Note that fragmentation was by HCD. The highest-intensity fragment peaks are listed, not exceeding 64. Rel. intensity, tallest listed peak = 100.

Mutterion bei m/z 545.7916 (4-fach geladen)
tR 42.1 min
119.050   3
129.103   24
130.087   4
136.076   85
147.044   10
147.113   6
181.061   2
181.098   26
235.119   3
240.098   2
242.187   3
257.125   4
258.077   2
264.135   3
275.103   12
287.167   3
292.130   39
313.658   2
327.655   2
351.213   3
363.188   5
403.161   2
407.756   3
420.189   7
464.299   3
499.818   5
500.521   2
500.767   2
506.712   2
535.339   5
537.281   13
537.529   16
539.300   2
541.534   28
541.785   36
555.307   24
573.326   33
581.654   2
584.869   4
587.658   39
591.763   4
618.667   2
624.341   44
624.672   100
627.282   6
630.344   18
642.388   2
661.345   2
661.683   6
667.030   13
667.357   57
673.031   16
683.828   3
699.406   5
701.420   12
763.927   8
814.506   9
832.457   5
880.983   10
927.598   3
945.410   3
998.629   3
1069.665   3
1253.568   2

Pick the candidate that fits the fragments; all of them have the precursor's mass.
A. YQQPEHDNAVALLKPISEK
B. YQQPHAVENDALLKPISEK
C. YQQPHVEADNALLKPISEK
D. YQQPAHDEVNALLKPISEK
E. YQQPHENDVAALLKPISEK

Choice E, YQQPHENDVAALLKPISEK. Number of matched b and y ions: 27 for A, 26 for B, 26 for C, 24 for D and 32 for E.

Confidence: very strong
Identified fragments:
y1-H2O 129.103
y1-NH3 130.087
imm(Y) 136.076
y1 147.113
int(PH) 235.119
int(LK) 242.187
int(QQ) 257.125
a2 264.135
b2-NH3 275.103
y5++ 287.167
b2 292.130
b5++ 327.655
y6++ 351.213
y3 363.188
b3-NH3 403.161
y7++ 407.756
b3 420.189
y8++ 464.299
y9++ 499.818
b8++ 506.712
y10++ 535.339
parent-NH3++++ 541.534
parent-NH3++++ isotope 541.785
y15+++ 555.307
y5 573.326
y11++ 584.869
y16+++ 587.658
b10++ 591.763
b11++ 627.282
y17+++ 630.344
y12++ 642.388
y18+++ 673.031
b12++ 683.828
y13++ 699.406
y6 701.420
y14++ 763.927
y7 814.506
y15++ 832.457
y16++ 880.983
y8 927.598
y9 998.629
y10 1069.665
b11 1253.568